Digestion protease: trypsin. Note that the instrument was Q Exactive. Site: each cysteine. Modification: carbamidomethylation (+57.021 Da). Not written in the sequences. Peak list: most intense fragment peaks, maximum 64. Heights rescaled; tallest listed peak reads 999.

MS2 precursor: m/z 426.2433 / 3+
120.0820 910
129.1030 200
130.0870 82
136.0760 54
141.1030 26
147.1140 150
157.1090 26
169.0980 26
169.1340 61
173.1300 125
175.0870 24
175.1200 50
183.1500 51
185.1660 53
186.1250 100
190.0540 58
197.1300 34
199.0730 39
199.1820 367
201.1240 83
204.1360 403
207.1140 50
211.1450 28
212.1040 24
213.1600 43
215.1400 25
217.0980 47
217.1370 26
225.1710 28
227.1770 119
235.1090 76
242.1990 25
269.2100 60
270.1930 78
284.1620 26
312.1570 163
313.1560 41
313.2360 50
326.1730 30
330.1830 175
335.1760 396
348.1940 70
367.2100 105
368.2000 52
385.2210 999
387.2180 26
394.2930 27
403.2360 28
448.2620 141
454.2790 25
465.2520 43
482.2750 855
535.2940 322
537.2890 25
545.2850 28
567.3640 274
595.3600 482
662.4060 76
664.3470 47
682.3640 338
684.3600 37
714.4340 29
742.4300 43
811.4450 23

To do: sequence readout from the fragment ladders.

The precursor ion (m/z 426.2433, charge 3+) has a neutral mass of 1275.708 Da.

y-ion ladder, read starting at the C-terminus, from H2O plus a proton (19.018):
y1 147.1140: +128.0962 = K
y2 204.1360: +57.0220 = G
y3 335.1760: +131.0400 = M
y4 448.2620: +113.0860 = L/I
y5 535.2940: +87.0320 = S
y6 682.3640: +147.0700 = F
What is left from the last y ion to MH+: 594.35 = an open gap

b ions read from the N-terminal end; the starting point is a proton (1.007):
b2 270.1930: +269.1857 = perhaps L/I + R (order unknown)
b3 385.2210: +115.0280 = D
b4 482.2750: +97.0540 = P
b5 595.3600: +113.0850 = L/I
b6 742.4300: +147.0700 = F

So far the sequence reads <gap 269.1857>DPLFSLMGK, with masses in place of the unread parts. L is written for L/I.

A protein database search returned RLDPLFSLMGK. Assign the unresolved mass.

Gap 269.1857 -> RL (269.185)
Its calculated mass is 1275.701 Da, and the precursor gives 1275.708.

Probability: 99%
What each peak is: y1 (147.1140), y2 (204.1360), y3 (335.1760), y4 (448.2620), y5 (535.2940), y6 (682.3640), b2 (270.1930), b3 (385.2210), b4 (482.2750), b5 (595.3600), b6 (742.4300), y1-18 (129.1030), y1-17 (130.0870), y2-18 (186.1250), y6-18 (664.3470), b3-18 (367.2100), b4-17 (465.2520), b7-18 (811.4450), a2 (242.1990), a4 (454.2790), a5 (567.3640), a6 (714.4340), int(SL-28) (173.1300), int(PL-28) (183.1500), int(SL) (201.1240), int(FS-28) (207.1140), int(PL) (211.1450), int(FS-18) (217.0980), int(FS) (235.1090), int(LDP) (326.1730), int(LFS-18) (330.1830), int(LFS) (348.1940), Imm-F (120.0820)